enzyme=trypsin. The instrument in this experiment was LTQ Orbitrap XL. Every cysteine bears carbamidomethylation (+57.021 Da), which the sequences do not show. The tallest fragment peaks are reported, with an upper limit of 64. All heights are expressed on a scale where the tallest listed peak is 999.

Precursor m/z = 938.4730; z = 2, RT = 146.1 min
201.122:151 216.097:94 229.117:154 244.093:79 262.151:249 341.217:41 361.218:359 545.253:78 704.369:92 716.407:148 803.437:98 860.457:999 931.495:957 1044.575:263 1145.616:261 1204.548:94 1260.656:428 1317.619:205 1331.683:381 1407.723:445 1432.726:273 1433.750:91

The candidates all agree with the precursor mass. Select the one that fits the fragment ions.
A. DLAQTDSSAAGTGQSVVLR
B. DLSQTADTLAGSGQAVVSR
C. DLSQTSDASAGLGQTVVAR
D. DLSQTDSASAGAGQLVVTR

DLSQTADTLAGSGQAVVSR, labeled B.

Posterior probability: 99%
Peak labels: y2 262.151; y3 361.218; y7 716.407; y8 803.437; y9 860.457; y10 931.495; y11 1044.575; y12 1145.616; y13 1260.656; y14 1331.683; y15 1432.726; b2 229.117; b5 545.253; a2 201.122; SQ internal 216.097